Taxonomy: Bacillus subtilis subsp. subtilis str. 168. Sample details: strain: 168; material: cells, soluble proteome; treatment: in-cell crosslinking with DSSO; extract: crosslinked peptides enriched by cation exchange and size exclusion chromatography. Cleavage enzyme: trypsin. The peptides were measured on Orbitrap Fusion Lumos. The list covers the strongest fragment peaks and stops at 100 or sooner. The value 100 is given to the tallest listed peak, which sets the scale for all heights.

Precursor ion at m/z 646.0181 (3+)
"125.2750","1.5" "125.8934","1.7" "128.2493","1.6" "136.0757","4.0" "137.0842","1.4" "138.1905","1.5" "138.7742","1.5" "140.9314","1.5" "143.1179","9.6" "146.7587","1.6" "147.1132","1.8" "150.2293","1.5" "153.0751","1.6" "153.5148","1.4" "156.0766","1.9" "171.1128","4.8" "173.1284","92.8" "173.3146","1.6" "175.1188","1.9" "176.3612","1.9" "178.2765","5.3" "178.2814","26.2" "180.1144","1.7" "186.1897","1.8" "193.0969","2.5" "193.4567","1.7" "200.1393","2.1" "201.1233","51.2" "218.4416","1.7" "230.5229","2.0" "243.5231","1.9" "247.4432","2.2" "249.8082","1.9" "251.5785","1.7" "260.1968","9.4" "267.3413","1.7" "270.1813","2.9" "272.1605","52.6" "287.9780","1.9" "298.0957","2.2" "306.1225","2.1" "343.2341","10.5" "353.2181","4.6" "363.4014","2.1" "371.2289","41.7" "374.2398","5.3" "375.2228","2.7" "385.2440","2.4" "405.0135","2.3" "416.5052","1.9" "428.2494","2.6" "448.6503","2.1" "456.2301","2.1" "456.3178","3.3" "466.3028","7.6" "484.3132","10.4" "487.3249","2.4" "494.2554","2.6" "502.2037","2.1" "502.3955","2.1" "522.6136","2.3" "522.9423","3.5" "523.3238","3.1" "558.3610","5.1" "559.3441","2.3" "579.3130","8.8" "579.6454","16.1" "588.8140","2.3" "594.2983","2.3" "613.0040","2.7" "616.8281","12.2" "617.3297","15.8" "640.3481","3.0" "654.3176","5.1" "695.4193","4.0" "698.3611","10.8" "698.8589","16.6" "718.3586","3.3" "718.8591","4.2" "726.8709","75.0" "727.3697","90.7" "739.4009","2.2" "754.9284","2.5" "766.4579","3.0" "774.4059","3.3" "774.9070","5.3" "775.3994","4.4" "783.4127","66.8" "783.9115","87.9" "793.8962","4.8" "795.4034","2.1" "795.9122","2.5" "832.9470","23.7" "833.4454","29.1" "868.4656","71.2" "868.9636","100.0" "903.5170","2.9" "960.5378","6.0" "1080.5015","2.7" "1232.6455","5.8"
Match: TVAVIGYGSQGHAHALNLK (very high, 99%)
Calculated mass: 1935.0326 Da
Matched intensity: 86%
Bonds covered: 15 of 18
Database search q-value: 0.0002
Species: Bacillus subtilis
Measured neutral mass: 1935.032 Da
Annotated peaks: immonium Y (136.0757) | int(VA-CO) (143.1179) | y1 (147.1132) | int(VA) (171.1128) | a2 (173.1284) | b2 (201.1233) | y2 (260.1968) | int(VAV) (270.1813) | b3 (272.1605) | a4 (343.2341) | b4-H2O (353.2181) | b4 (371.2289) | y3 (374.2398) | y7-NH3^2 (375.2228) | a5 (456.3178) | b5-H2O (466.3028) | b5 (484.3132) | y4 (487.3249) | b6-H2O (523.3238) | y5 (558.3610) | y11-H2O^2 (579.3130) | y12^2 (616.8281) | y12^2 13C (617.3297) | parent-NH3^3 (640.3481) | y6 (695.4193) | y13^2 (698.3611) | y13^2 13C (698.8589) | y14-NH3^2 (718.3586) | y14-NH3^2 13C (718.8591) | y14^2 (726.8709) | y14^2 13C (727.3697) | y7 (766.4579) | y15-H2O^2 (774.4059) | y15-NH3^2 (774.9070) | y15^2 (783.4127) | y15^2 13C (783.9115) | y16^2 (832.9470) | y16^2 13C (833.4454) | y17^2 (868.4656) | y17^2 13C (868.9636) | y8 (903.5170) | y9 (960.5378) | y12 (1232.6455)